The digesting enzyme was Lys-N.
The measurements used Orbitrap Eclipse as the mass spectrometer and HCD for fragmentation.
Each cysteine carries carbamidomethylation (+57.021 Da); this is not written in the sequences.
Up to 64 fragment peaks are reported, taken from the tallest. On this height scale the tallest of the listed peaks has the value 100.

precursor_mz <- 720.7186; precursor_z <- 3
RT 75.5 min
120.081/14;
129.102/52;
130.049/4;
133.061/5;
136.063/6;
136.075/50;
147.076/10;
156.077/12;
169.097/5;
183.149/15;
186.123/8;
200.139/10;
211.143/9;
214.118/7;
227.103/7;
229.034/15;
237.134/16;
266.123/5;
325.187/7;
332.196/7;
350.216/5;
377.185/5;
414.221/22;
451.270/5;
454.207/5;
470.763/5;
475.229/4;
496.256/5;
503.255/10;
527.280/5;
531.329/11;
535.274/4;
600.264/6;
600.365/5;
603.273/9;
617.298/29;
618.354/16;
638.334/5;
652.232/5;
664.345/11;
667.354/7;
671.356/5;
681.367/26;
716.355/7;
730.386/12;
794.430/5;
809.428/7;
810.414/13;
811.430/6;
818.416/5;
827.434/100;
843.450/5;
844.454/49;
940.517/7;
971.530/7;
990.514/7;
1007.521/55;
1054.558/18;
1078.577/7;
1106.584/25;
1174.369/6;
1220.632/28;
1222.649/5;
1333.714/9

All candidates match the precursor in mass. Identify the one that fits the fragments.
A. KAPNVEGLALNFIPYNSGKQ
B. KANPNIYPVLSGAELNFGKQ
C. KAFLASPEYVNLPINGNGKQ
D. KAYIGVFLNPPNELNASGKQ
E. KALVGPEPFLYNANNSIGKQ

KAFLASPEYVNLPINGNGKQ (C). Counting the matched b and y ions gives 4 for A, 3 for B, 19 for C, 3 for D and 3 for E.

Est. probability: 0.99
Assigned peaks:
147.08,y1
332.20,y3
503.26,y5
617.30,y6
730.39,y7
827.43,y8
414.22,y8 2+
940.52,y9
470.76,y9 2+
1054.56,y10
200.14,b2
531.33,b5
618.35,b6
844.45,b8
1007.52,b9
1106.58,b10
1220.63,b11
1333.71,b12
667.35,b12 2+
130.05,y1-NH3
600.26,y6-NH3
810.41,y8-NH3
183.15,internal LP-CO
186.12,internal GK
211.14,internal LP
214.12,internal VN
227.10,internal PE
325.19,internal NLP
603.27,internal PEYVN
716.36,internal PEYVNL
120.08,immonium F
136.08,immonium Y